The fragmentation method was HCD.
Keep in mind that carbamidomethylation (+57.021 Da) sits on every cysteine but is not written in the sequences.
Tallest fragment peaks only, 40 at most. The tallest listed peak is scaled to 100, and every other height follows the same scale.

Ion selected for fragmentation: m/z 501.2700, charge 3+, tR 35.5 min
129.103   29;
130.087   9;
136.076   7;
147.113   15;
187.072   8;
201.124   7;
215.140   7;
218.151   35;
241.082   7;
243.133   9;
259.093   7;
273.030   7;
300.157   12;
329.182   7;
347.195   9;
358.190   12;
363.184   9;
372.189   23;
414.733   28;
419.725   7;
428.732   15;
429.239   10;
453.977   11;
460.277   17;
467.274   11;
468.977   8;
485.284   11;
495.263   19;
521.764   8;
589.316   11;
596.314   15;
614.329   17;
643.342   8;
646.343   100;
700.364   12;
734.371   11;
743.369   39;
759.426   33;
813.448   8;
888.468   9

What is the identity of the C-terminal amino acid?
Lysine, written K.

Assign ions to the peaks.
{"147.113": "y1", "218.151": "y2", "347.195": "y3", "460.277": "y4", "589.316": "y5", "646.343": "y6", "759.426": "y7", "888.468": "y8", "485.284": "b4", "614.329": "b5", "743.369": "b6", "372.189": "b6^2", "428.732": "b7^2", "521.764": "b9^2", "129.103": "y1-H2O", "130.087": "y1-NH3", "201.124": "y2-NH3", "329.182": "y3-H2O", "467.274": "b4-H2O", "596.314": "b5-H2O", "363.184": "b6-H2O^2", "419.725": "b7-H2O^2", "495.263": "prec-H2O^3", "187.072": "GE internal", "215.140": "EL-CO internal", "241.082": "EE-H2O internal", "243.133": "EL internal", "259.093": "EE internal", "300.157": "ELG internal"}

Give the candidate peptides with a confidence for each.
RKAEEELGELEAK - high, 99%

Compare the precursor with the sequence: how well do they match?
Calculated m/z 501.2667 implies an error of +6.5 ppm.

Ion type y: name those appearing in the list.
y1, y2, y3, y4, y5, y6, y7 and y8.

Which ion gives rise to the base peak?
Ion: y6. m/z: 646.343. Corresponds to the last 6 residues (GELEAK), charge 1+.

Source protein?
Structural maintenance of chromosomes protein 3 (SMC3, Q9UQE7), residues 683 to 695.